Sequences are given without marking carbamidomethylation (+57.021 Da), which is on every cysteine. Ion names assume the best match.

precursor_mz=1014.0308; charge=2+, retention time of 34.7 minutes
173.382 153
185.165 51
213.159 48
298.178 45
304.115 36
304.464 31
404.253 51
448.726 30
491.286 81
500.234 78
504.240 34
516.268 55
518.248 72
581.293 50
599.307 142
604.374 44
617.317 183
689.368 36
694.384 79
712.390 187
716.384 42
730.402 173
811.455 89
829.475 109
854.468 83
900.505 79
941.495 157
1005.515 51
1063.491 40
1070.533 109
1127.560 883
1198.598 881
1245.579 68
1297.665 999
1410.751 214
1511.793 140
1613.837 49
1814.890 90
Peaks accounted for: 185.165 is a2, 213.159 is b2, 304.115 is int. SN[Deamidated]T, 404.253 is y4, 491.286 is y5, 516.268 is b5, 599.307 is b6-H2O, 604.374 is y6, 617.317 is b6, 712.390 is b7-H2O, 730.402 is b7, 811.455 is b8-H2O, 829.475 is b8, 854.468 is y8, 900.505 is b9, 941.495 is y9, 1005.515 is p-NH3^2+, 1070.533 is y10, 1127.560 is y11, 1198.598 is y12, 1297.665 is y13, 1410.751 is y14, 1511.793 is y15, 1814.890 is y18
Top candidate: IVSN[Deamidated]TTIVAGQ[Deamidated]SSYLSSVAK (prob. 0.75)

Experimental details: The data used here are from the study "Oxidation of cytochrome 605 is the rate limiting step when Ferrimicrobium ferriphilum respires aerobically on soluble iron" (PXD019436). Origin (species): Ferrimicrobium acidiphilum DSM 19497. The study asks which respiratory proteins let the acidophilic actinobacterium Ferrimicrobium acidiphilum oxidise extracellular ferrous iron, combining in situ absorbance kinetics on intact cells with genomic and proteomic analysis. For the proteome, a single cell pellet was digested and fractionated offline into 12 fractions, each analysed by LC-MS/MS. Sample conditions: strain: DSM 19497; material: cells. The protease here was trypsin. MS2 spectra: HCD, acquired on Orbitrap Fusion.